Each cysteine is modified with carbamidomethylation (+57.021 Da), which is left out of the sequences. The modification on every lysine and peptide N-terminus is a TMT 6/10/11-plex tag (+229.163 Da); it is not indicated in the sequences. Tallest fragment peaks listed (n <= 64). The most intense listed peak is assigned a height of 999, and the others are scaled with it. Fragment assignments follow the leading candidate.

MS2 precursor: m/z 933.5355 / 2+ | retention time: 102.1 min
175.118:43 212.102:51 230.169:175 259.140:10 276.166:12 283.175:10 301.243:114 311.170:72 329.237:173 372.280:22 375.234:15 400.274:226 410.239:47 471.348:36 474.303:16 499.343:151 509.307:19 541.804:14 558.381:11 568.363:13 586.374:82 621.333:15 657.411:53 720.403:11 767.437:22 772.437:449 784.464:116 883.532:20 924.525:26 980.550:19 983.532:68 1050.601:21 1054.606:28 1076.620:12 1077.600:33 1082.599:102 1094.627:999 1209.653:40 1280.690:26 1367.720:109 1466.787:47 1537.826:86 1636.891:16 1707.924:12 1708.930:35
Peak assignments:
y1	175.118
y2	276.166
y3	375.234
y4	474.303
y7	784.464
y8	883.532
y10	1094.627
y11	1209.653
y12	1280.690
y13	1367.720
y14	1466.787
y15	1537.826
b1	329.237
b2	400.274
b3	499.343
b4	586.374
b5	657.411
b6	772.437
b8	983.532
b9	1082.599
y2-NH3	259.140
y7-NH3	767.437
y9-NH3	980.550
y10-H2O	1076.620
y10-NH3	1077.600
b4-H2O	568.363
a1	301.243
a2	372.280
a3	471.348
a4	558.381
a9	1054.606
precursor-H2O 2+	924.525
int(PN)	212.102
int(PNV)	311.170
int(VPNV)	410.239
int(PNVVV)	509.307
int(PNVPNV)	621.333
cleaved tag	230.169
Rank 1: VAVSADPNVPNVVVTR (secure)
Mods: only the fixed ones; Calculated mass: 1865.0574 Da; Precursor error: -0.5 ppm; Share of listed intensity explained: 97%; Protein: Rho GDP-dissociation inhibitor 1 (ARHGDIA, A0ABI7YR66); Protein positions: 115-130; Neutral mass: 1865.056 Da; Residues the ladder does not order: P7-N8, P10-V12

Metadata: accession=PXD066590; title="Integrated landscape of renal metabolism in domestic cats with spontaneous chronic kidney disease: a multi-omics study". Species sampled: Felis catus. Conditions of this sample: material: kidney cortex. Proteolysis was carried out with trypsin. For these measurements the instrument was Orbitrap Fusion Lumos.